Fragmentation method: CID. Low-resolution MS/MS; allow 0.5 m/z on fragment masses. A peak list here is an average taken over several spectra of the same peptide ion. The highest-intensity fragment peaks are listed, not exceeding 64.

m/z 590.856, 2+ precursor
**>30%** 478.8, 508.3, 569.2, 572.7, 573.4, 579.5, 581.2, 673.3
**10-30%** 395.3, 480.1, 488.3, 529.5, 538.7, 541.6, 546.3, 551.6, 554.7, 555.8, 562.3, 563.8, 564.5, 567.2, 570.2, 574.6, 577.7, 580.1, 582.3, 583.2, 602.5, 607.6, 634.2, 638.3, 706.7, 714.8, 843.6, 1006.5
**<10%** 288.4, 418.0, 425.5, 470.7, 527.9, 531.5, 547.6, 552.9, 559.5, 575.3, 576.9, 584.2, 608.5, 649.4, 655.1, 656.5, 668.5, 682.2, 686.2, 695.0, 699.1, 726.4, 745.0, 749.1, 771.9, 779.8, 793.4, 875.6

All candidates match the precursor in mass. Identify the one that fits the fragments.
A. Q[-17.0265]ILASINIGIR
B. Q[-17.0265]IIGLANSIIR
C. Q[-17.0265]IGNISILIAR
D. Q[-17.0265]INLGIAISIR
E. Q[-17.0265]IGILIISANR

Option B. b and y ions matched: 5 for A, 10 for B, 2 for C, 5 for D and 5 for E.

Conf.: confident
Ions assigned:
  288.4 y(2)
  488.3 y(4)
  602.5 y(5)
  673.3 y(6)
  843.6 y(8)
  478.8 y(9)^2
  395.3 b(4)
  508.3 b(5)
  579.5 b(6)
  1006.5 b(10)
  656.5 y(6)-NH3
  562.3 b(6)-NH3
  875.6 b(9)-H2O